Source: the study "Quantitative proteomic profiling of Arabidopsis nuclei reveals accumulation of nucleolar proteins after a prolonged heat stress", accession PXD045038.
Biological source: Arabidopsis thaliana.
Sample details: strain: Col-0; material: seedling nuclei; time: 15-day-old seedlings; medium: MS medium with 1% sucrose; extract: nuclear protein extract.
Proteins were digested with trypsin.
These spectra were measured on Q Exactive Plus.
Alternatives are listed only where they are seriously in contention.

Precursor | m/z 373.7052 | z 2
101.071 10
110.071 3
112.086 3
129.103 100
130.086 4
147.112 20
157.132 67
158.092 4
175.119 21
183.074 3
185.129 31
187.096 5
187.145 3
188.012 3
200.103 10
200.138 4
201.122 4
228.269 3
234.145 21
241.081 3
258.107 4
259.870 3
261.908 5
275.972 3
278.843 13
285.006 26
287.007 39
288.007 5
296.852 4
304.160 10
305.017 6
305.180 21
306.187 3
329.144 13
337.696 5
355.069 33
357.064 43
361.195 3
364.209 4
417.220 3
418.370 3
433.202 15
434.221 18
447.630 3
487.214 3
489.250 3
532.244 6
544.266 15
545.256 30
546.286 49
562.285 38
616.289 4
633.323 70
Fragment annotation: 147.112 y(1) +K, 234.145 y(2) +S, 305.180 y(3) +A, 434.221 y(4) +E, 562.285 y(5) +Q, 633.323 y(6) +A, 185.129 b(2) +LA, 129.103 y(1)-H2O, 130.086 y(1)-NH3, 544.266 y(5)-H2O, 545.256 y(5)-NH3, 616.289 y(6)-NH3, 157.132 a(2), 200.103 internal-AQ, 258.107 internal-QE, 329.144 internal-AQE, 101.071 imm. Q
Proposed sequence: LAQEASK, probability 99%
Mods: none | Chemical formula: C31H55N9O12 | Calculated mass: 745.3970 Da | Explained intensity: 58% | Backbone bonds with an ion: 6 of 6 | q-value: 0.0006 | Order taken from the database: none